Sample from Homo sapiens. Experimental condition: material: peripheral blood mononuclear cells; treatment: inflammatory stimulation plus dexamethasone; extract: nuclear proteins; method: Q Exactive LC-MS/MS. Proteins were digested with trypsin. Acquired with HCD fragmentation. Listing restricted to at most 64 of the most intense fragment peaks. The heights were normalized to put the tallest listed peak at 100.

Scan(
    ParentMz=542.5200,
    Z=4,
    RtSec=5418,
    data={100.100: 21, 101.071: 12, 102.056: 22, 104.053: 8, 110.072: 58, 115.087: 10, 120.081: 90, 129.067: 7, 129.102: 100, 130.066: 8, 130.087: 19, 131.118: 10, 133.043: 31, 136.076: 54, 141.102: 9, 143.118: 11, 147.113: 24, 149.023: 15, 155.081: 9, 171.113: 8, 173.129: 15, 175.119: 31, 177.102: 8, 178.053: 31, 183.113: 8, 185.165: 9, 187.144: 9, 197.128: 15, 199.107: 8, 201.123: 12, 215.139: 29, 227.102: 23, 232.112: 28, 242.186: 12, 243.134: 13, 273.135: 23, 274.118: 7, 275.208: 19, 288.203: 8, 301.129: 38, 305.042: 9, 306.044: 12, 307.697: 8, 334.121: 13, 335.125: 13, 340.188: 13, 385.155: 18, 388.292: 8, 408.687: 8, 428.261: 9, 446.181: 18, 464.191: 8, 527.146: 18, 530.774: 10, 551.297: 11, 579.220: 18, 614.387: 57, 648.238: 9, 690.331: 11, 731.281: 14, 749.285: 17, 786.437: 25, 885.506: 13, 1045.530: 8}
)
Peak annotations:
147.11,y(1)+
275.21,y(2)+
388.29,y(3)+
614.39,y(5)+
307.70,y(5)++
786.44,y(7)+
885.51,y(8)+
1045.53,y(9)+
301.13,b(2)+
464.19,b(3)+
579.22,b(4)+
129.10,y(1)-H2O+
130.09,y(1)-NH3+
446.18,b(3)-H2O+
648.24,b(5)-H2O+
749.29,b(6)-H2O+
273.14,a(2)+
340.19,int(PEI)
102.06,immonium E
110.07,immonium H
133.04,immonium C(cam)
136.08,immonium Y
Best hit: HYYDSTIELC[Carbamidomethyl]VGDPEIKK [0.90]
Monoisotopic mass: 2166.0303 Da
Precursor error: +9.5 ppm
Explained intensity: 48%
Bond coverage: 10 of 17
Protein: Granzyme B (GZMB, P10144)
Order not shown by the fragments: H1-Y2, S5-L9, G12-D13, P14-E15